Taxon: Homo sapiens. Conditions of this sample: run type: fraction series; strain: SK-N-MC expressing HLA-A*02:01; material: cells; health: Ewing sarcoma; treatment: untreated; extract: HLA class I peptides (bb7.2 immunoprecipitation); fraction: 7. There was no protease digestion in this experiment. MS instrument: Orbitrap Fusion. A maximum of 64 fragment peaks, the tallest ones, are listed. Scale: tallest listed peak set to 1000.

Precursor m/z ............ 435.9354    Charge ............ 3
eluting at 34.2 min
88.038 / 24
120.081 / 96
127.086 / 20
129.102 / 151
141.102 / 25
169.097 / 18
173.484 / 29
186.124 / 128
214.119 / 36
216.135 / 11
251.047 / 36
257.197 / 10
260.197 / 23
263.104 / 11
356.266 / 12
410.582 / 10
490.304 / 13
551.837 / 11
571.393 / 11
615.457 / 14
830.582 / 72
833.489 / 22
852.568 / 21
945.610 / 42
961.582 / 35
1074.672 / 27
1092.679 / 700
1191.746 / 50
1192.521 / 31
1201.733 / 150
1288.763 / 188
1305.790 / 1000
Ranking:
1) NVFDSKKKVKL (99%)
Elemental formula: C60H104N16O16
Share of listed intensity explained: 73%
Backbone bonds with an ion: 6 of 10
Protein: Signal recognition particle subunit SRP72 (SRP72, O76094)
Protein positions: 278-288
Taxon: Homo sapiens
Observed mass: 1304.784 Da
Order taken from the database: S5-K6, K7-V9, K10-L11
Fragment assignments: 88.04 immonium D; 120.08 immonium F; 186.12 a(2); 214.12 b(2); 260.20 y(2); 356.27 internal-KKV; 615.46 y(5); 830.58 y(7); 945.61 y(8); 1074.67 y(9)-H2O; 1092.68 y(9); 1191.75 y(10); 1305.79 prec